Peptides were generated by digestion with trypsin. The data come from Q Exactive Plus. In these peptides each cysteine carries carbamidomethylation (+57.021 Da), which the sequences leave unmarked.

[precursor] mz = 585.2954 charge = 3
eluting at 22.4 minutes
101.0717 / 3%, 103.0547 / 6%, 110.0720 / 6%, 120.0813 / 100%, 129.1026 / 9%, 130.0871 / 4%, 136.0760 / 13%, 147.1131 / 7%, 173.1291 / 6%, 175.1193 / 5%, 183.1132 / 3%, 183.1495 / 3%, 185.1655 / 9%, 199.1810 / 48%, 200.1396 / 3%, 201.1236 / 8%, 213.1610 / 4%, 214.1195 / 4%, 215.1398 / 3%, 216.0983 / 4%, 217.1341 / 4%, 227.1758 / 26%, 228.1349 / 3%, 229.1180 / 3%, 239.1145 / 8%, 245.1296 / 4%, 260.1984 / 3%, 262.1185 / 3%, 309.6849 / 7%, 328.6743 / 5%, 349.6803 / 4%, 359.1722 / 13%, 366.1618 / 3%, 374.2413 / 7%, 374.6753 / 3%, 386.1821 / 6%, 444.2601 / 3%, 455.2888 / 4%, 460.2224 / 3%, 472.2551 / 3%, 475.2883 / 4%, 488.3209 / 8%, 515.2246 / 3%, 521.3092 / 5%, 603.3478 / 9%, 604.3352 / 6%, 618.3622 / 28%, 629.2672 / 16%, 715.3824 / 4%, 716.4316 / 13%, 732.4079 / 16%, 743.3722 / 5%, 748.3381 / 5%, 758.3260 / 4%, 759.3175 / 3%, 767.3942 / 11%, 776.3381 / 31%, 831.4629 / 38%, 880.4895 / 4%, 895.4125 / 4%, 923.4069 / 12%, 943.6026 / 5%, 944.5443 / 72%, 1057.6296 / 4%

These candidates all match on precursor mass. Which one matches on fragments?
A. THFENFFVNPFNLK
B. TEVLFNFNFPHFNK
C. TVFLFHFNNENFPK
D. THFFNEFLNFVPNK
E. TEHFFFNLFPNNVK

It is A, THFENFFVNPFNLK.

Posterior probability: 0.99
Fragment annotation:
imm H	110.07
imm F	120.08
y1-H2O	129.10
y1-NH3	130.09
y1	147.11
internal NL-CO	200.14
internal VN	214.12
internal PF-CO	217.13
internal NL	228.13
b2	239.11
internal PF	245.13
y2	260.20
internal NF	262.12
y5 2+	309.68
internal NPF	359.17
y3	374.24
b3	386.18
internal PFNL	472.26
b4	515.22
y4	521.31
y5	618.36
b5	629.27
y6-NH3	715.38
y6	732.41
a6	748.34
b6-H2O	758.33
b6-NH3	759.32
b6	776.34
a7	895.41
b7	923.41